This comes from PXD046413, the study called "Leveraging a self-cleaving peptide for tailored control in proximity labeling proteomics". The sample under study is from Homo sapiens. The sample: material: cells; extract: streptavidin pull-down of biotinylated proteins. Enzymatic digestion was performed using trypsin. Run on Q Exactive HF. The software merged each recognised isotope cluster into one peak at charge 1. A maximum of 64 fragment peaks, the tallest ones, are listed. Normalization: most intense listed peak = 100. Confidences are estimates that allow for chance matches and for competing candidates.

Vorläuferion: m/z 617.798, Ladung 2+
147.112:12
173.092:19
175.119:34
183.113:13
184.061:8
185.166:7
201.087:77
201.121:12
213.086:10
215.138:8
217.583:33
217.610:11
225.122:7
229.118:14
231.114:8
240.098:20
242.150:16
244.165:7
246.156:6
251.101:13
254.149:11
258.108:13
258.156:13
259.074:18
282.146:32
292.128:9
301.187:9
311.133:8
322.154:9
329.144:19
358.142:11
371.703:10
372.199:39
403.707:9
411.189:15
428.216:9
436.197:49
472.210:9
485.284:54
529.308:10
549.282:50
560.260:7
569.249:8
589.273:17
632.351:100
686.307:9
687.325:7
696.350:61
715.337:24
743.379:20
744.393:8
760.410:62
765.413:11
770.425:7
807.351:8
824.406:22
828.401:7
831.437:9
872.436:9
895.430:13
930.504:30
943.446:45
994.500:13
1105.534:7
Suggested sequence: (pyro)-QVAEQFLNM(ox)R (99%)
Elemental formula: C53H83N15O17S
Monoisotopic mass: 1233.5812 Da
Organism: Homo sapiens
Precursor neutral mass: 1233.581 Da
Labelled peaks:
175.119,y1
183.113,a2
254.149,a3
258.156,y2-64
282.146,b3
311.133,AEQ-18 internal
322.154,y2
329.144,AEQ internal
372.199,y3-64
411.189,b4
428.216,VAEQ internal
436.197,y3
485.284,y4-64
549.282,y4
632.351,y5-64
686.307,b6
696.350,y5
760.410,y6-64
824.406,y6
895.430,b8-18
1105.534,y9-18